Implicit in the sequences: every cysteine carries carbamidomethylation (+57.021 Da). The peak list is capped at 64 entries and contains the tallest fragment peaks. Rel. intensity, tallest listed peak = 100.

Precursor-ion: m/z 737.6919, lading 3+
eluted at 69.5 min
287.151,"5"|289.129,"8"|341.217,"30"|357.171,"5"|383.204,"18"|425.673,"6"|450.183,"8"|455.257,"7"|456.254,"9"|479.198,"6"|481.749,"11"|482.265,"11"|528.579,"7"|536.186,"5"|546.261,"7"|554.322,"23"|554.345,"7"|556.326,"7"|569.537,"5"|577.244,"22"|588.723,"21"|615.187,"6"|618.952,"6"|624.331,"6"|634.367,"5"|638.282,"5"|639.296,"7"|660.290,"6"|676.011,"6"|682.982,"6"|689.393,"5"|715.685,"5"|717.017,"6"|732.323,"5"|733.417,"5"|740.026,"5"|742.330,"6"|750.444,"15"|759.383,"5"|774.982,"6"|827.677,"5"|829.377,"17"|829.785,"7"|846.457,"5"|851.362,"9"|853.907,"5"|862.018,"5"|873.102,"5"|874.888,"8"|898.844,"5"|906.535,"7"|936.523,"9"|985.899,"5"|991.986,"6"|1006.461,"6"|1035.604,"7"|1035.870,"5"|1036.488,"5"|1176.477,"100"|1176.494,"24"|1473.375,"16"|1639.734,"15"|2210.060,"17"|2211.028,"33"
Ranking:
1. GIAVNVPVWVPDNCIQCNR, 90%
Modifications: only the fixed ones | Elemental formula: C95H151N29O28S2 | Precursor mass error: -8.4 ppm | Intensity explained: 31% | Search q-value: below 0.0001 | Precursor neutral mass: 2210.054 Da | Residues whose order the peaks leave open: G1-V4, P7-V8, P11-I15, Q16-R19
What each peak is: 341.217 = b4, 1176.494 = y9, 554.322 = b6, 577.244 = y4, 383.204 = int(PVW), 829.377 = y13^2, 1639.734 = y13-H2O, 750.444 = b8, 936.523 = b9, 289.129 = y4^2, 1035.604 = b10, 455.257 = b5, 634.367 = b7-NH3, 638.282 = y10^2, 733.417 = b8-NH3

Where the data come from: Digestion enzyme: trypsin.